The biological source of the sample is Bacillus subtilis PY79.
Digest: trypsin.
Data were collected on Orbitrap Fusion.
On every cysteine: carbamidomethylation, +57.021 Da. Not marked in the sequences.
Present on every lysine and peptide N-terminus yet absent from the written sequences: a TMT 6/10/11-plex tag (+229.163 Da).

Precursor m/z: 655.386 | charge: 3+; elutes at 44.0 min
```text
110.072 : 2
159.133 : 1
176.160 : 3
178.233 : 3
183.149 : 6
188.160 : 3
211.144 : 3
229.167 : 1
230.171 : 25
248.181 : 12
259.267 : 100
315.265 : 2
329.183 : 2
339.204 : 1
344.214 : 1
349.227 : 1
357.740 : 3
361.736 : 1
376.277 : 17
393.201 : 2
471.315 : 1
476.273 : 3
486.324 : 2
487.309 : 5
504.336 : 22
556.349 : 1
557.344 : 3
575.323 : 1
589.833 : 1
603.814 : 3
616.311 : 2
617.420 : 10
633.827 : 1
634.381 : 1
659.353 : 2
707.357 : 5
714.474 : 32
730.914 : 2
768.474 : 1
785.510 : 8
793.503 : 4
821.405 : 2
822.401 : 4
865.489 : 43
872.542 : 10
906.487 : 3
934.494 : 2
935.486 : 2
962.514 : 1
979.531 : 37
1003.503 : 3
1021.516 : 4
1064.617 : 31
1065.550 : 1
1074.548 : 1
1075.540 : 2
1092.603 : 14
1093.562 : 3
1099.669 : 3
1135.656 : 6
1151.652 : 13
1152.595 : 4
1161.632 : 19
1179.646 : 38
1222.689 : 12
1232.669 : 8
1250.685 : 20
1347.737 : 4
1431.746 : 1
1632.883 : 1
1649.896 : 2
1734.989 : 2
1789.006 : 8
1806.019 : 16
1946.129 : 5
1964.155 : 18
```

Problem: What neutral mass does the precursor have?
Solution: 1963.136 Da. Working: subtract the proton mass 1.00728 from the m/z, then multiply by 3.

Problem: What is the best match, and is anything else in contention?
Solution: M[+31.9898]KDNISAPIQK
Confidence: fairly high
Other possibilities: none found

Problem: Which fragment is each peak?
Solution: {"865.489": "b3+", "1179.646": "b6+", "979.531": "b4+", "714.474": "y4+", "230.171": "cleaved tag", "504.336": "y2+", "1250.685": "b7+", "1161.632": "b6-H2O+", "1964.155": "p+", "376.277": "y1+", "1151.652": "a6+", "1222.689": "a7+", "872.542": "y6+", "617.420": "y3+", "1232.669": "b7-H2O+", "785.510": "y5+", "183.149": "int. PI-CO", "487.309": "y2-NH3+", "1347.737": "b8+", "1099.669": "y8+", "357.740": "y4++", "211.144": "int. PI", "393.201": "b1+", "486.324": "y2-H2O+", "730.914": "b9++", "339.204": "int. PIQ", "349.227": "y4-NH3++"}

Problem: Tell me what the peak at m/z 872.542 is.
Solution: The identity of the m/z 872.542 peak is y6+: the last 6 residues (SAPIQK), charge 1+.

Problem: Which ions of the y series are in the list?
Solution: y1, y2, y3, y4, y5, y6 and y8.

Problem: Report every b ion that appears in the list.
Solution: b1, b3, b4, b6, b7, b8 and b9.